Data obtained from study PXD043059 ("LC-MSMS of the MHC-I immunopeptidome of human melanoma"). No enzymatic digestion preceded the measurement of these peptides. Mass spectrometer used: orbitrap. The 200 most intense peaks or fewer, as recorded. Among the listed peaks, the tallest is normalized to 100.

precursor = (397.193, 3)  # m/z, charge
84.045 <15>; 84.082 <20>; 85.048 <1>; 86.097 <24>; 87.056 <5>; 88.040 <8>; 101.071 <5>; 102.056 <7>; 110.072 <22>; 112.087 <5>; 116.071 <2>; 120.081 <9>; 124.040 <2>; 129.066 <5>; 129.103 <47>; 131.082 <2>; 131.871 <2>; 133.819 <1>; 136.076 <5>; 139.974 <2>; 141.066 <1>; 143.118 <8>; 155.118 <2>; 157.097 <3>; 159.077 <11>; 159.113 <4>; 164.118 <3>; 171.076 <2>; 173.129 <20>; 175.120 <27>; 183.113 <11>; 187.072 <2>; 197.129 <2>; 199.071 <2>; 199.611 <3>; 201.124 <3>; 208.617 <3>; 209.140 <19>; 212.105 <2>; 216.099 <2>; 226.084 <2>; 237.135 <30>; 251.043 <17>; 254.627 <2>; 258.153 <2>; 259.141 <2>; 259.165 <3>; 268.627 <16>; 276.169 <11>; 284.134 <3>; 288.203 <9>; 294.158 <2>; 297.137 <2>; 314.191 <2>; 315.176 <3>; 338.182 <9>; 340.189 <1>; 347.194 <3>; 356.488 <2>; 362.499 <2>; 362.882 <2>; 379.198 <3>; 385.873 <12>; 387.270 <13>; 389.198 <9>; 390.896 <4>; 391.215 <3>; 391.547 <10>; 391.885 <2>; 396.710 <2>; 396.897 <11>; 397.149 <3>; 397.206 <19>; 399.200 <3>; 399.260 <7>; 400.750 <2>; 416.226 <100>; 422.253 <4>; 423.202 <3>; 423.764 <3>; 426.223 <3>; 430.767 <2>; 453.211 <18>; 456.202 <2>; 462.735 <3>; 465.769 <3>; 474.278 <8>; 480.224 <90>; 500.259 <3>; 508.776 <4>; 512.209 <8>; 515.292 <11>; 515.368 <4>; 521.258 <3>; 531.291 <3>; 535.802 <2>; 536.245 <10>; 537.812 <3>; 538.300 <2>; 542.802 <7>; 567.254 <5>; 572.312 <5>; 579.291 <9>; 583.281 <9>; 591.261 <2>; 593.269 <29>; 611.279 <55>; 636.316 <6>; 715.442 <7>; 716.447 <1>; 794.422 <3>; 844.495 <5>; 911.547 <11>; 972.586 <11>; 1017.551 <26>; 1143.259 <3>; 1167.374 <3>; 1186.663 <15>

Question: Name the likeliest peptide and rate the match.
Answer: HVTDTGVGM[+15.9949]TR
Confidence: very strong

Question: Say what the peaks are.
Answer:
* 88.04 = imm(D)
* 110.07 = imm(H)
* 112.09 = imm(R-NH3)
* 175.12 = y_1+
* 209.14 = a_2+
* 212.11 = y_3++
* 237.14 = b_2+
* 258.15 = y_2-H2O+
* 259.14 = y_2-NH3+
* 268.63 = b_5-H2O++
* 276.17 = y_2+
* 297.14 = b_6-H2O++
* 338.18 = b_3+
* 416.23 = y_4-CH4SO+
* 423.20 = y_3+
* 453.21 = b_4+
* 480.22 = y_4+
* 515.29 = y_5-CH4SO+
* 536.25 = b_5-H2O+
* 572.31 = y_6-CH4SO+
* 579.29 = y_5+
* 583.28 = a_6+
* 593.27 = b_6-H2O+
* 611.28 = b_6+
* 636.32 = y_6+

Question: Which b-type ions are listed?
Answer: b2, b3, b4 and b6.

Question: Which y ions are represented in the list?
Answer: y1, y2, y3, y4, y5 and y6.

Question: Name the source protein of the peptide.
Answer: Endoplasmin (HSP90B1, P14625), residues 146 to 156.

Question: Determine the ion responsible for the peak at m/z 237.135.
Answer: m/z 237.135 represents b_2+, namely the first 2 residues (HV), charge 1+.